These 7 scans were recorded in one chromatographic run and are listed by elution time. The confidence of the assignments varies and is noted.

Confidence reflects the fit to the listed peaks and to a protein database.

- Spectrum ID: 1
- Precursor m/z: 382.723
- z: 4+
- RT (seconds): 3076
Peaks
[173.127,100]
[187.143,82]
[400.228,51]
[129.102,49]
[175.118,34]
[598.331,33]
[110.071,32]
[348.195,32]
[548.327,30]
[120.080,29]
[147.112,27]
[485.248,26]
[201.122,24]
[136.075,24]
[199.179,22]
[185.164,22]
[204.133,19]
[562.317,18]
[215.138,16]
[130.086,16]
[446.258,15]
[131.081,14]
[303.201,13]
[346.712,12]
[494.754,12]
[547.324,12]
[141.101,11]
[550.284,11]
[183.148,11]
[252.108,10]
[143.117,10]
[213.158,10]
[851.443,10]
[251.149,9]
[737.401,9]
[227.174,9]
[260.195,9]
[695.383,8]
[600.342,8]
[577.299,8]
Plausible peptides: {"TVLLLHNHTVPQR": "99%"}
Calculated monoisotopic mass: 1526.8681 Da | Protein: GCN1 activator of EIF2AK4 (GCN1, A0A671VTA2) | Organism: Sparus aurata
Ion assignments:
ion	m/z
a2	173.127
y3	400.228
y1	175.118
H immonium	110.071
b2	201.122
y8++	494.754
y7	851.443
y6	737.401
y5	600.342

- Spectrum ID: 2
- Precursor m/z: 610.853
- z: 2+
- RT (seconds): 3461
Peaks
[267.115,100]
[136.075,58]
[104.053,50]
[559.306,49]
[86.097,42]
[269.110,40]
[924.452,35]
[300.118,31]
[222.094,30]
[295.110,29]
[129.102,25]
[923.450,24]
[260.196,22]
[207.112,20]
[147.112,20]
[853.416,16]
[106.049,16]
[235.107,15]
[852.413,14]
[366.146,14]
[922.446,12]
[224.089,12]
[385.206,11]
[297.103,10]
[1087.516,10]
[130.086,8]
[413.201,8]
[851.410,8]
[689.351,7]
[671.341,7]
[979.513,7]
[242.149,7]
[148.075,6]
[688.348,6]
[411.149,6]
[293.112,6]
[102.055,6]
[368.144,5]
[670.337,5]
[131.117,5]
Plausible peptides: unknown

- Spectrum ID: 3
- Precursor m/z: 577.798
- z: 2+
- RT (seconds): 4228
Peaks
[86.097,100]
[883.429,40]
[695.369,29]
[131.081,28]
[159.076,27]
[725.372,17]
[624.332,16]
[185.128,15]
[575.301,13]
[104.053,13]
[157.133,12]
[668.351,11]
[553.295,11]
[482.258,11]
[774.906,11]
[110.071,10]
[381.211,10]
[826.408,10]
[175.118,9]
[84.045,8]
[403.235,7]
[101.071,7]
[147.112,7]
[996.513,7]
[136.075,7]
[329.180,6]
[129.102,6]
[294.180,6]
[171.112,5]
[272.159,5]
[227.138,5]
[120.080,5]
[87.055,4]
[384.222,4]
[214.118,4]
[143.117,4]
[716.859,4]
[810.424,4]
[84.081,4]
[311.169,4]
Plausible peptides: {"SALGMAAATSFK": "99%"}
Calculated monoisotopic mass: 1153.5801 Da | Protein: Bifunctional purine biosynthesis protein ATIC (ATIC, A0A671X2J0) | Organism: Sparus aurata
Ion assignments:
ion	m/z
L/I immonium	86.097
y9	883.429
y7	695.369
a2	131.081
b2	159.076
y6	624.332
int(AL)	185.128
M immonium	104.053
int(AL-CO)	157.133
y5	553.295
y4	482.258
y3	381.211
y8	826.408
y1	147.112
y10	996.513
b4	329.180
y1-H2O	129.102
y2	294.180
int(LG)	171.112
b3	272.159
F immonium	120.080
int(AAA)	214.118
int(LG-CO)	143.117
K-NH3 immonium	84.081
b4-H2O	311.169

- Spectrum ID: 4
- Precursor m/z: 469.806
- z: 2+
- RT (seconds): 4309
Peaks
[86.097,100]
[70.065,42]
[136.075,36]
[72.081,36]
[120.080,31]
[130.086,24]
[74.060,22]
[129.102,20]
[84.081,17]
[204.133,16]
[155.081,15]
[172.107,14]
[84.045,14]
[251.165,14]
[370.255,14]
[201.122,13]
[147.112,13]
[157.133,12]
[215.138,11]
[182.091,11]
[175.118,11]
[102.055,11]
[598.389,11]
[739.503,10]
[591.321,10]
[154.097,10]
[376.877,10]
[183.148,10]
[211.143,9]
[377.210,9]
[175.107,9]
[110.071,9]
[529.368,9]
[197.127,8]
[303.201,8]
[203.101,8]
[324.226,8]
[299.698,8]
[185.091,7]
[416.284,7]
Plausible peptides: {"QAPLLLVGK": "99%"}
Calculated monoisotopic mass: 937.5961 Da | Protein: Cytosol aminopeptidase (LAP3, A0A671YJU8) | Organism: Sparus aurata
Ion assignments:
ion	m/z
L/I immonium	86.097
P immonium	70.065
V immonium	72.081
y1-NH3	130.086
y1-H2O	129.102
K-NH3 immonium	84.081
y2	204.133
a2	172.107
Q-NH3 immonium	84.045
y7++	370.255
y1	147.112
b2-H2O	182.091
y7	739.503
int(PL-CO)	183.148
int(PL)	211.143
y5	529.368
y3	303.201
int(PLL)	324.226
y4	416.284

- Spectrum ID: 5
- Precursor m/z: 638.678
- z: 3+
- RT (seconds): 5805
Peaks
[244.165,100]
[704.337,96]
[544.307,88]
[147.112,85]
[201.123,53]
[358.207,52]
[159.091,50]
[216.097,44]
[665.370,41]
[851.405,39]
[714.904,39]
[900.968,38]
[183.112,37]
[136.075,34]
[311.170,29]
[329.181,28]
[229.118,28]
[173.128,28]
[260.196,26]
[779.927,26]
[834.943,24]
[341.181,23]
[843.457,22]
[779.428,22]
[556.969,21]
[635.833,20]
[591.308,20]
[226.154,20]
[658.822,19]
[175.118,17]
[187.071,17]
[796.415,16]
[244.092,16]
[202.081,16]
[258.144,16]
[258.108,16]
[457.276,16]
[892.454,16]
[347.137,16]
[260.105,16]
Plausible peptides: {"LDQEVTEVDRNIELLK": "90%"}
Calculated monoisotopic mass: 1913.0106 Da | Protein: Tumor susceptibility 101a (tsg101a, A0A671Y0A4) | Organism: Sparus aurata
Ion assignments:
ion	m/z
y1	147.112
a2	201.123
y11++	665.370
y12++	714.904
y15++	900.968
a3	329.181
b2	229.118
y2	260.196
y13++ M+1	779.927
y14-NH3++	834.943
y14++	843.457
y13++	779.428
y15-NH3++	892.454
Likely co-fragmented peptide: ISQMTWDSNFC[Carbamidomethyl]SVNPK, 3+, precursor 638.62. Ions: y2 244.165, y3 358.207, y4 457.276, y5 544.307, y6 704.337, y7 851.405

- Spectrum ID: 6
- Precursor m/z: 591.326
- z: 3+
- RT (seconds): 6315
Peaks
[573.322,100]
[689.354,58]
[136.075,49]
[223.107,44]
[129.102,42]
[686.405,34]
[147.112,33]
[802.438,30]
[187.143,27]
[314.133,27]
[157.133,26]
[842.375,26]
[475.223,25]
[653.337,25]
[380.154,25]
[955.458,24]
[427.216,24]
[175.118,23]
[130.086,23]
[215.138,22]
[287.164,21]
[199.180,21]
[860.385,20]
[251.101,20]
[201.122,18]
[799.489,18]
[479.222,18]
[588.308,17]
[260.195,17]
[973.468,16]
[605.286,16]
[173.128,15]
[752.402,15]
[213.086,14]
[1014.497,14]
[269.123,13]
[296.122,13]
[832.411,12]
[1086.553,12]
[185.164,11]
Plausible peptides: {"TFHTQTGSLLLPSEIK": "90%"}
Calculated monoisotopic mass: 1770.9516 Da | Protein: DNA helicase (XRCC6, A0A671TZ73) | Organism: Sparus aurata
Ion assignments:
ion	m/z
y5	573.322
y1-H2O	129.102
y6	686.405
y1	147.112
int(PSE)	314.133
b8-H2O	842.375
b9-H2O	955.458
int(LPSE)	427.216
y1-NH3	130.086
y5++	287.164
b8	860.385
y7	799.489
y2	260.195
b9	973.468
int(PSE-H2O)	296.122
b10	1086.553

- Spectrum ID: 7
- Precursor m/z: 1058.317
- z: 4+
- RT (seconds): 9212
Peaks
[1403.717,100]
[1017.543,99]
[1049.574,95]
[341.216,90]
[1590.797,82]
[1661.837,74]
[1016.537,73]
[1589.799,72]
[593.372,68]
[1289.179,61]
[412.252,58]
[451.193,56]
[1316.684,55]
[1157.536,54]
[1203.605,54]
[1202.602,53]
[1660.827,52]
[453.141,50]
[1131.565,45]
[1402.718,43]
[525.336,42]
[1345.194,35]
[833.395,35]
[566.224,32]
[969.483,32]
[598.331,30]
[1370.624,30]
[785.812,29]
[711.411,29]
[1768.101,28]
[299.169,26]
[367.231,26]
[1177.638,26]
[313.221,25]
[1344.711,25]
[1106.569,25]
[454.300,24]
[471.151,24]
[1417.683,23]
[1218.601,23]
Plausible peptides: {"LNADEIEIASVSALVQPLGVGAEYLNSSLVQPMLDPVIHK": "60%", "something unlisted": "40%"}
Ion assignments:
ion	m/z
y9	1049.574
y5	593.372
y24++	1289.179
b9	969.483
b3	299.169
y10	1177.638

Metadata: Origin (species): Sparus aurata. Conditions of this sample: material: skin mucus; treatment: hypoxia. The digest was prepared with trypsin. Instrument | Q Exactive.